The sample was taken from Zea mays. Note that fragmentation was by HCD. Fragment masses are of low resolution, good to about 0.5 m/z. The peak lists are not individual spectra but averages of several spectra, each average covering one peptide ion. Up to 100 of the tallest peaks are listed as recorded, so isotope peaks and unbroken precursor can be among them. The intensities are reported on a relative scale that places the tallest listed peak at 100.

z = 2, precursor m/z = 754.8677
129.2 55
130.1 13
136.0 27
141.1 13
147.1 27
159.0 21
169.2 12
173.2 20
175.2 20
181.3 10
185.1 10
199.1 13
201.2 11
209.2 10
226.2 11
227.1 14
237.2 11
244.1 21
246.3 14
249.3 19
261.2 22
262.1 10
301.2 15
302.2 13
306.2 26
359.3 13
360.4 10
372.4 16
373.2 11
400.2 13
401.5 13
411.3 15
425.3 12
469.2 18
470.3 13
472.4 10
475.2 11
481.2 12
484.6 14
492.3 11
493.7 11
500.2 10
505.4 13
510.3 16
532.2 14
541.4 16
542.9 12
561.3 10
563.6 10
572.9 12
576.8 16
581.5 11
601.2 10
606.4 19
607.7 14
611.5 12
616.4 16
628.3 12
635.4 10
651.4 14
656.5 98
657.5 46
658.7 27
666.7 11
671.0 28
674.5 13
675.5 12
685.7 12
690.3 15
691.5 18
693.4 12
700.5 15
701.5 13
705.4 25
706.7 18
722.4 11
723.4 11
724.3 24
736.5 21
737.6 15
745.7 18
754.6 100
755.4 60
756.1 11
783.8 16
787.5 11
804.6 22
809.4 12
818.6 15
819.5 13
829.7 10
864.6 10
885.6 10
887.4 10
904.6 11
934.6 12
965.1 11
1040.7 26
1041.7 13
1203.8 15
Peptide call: PAHYHVLWDENK (almost certain)
PTMs: none | Chemical formula: C70H97N19O19 | Matched intensity: 22% | Stretches of unproven order: P1-A2, D9-E10
Identified fragments: y1-18 = 129.2, imm(Y) = 136.0, y1 = 147.1, b3 = 306.2, y8 = 1040.7, b6 = 705.4, y6 = 804.6, y2 = 261.2, imm(W) = 159.0, b5 = 606.4, y5 = 691.5, b4 = 469.2, y9 = 1203.8, b7 = 818.6, y4 = 505.4, a2 = 141.1, y8 isotope = 1041.7, b2 = 169.2